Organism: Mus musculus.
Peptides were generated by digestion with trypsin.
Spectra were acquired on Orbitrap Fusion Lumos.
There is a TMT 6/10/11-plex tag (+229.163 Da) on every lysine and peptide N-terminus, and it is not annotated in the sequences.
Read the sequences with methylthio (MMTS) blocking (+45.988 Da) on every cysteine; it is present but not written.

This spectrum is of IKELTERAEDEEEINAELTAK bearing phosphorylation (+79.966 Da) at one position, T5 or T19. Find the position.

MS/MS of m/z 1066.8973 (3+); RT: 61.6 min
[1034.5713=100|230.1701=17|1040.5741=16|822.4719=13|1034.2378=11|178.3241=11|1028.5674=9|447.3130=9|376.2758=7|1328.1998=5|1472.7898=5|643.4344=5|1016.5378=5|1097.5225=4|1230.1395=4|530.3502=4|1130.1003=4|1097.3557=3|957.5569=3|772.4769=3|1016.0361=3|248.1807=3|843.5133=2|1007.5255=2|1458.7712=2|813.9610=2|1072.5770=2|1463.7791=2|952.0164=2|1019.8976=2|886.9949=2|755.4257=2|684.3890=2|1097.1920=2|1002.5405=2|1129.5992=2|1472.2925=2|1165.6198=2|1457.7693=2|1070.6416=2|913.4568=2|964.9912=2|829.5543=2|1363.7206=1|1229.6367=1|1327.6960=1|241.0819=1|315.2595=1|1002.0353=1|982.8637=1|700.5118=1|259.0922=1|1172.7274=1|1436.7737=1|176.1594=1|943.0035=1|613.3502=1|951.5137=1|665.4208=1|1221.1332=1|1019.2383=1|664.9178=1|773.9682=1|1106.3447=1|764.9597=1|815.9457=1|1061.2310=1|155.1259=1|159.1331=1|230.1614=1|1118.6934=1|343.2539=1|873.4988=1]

It is on T19, making the peptide IKELTERAEDEEEINAELT[+79.9663]AK. The ion evidence from b10++ at 822.4719, b13++ at 1016.0361 and b14++ at 1072.5770 matches a modified T19 and not a modification on T5.

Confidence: almost certain
Assignments:
ion	m/z
y1	376.2758
y2	447.3130
b1	343.2539
b2	700.5118
b3	829.5543
b6	1172.7274
b7++	664.9178
b9++	764.9597
b10++	822.4719
b11++	886.9949
b12++	951.5137
b13++	1016.0361
b14++	1072.5770
b15++	1129.5992
b17++	1229.6367
y3-H3PO4	530.3502
y4-H3PO4	643.4344
y5-H3PO4	772.4769
y6-H3PO4	843.5133
y7-H3PO4	957.5569
y8-H3PO4	1070.6416
y11-H3PO4	1457.7693
y15-H3PO4++	964.9912
b10-NH3++	813.9610
b12-NH3++	943.0035
b13-NH3++	1007.5255
b17-NH3++	1221.1332
b19-H3PO4++	1327.6960
a1	315.2595
prec-H3PO4+++	1034.2378
tag ion	230.1701
b7++ isotope	665.4208
b12++ isotope	952.0164
b13++ isotope	1016.5378
b15++ isotope	1130.1003
y11-H3PO4 isotope	1458.7712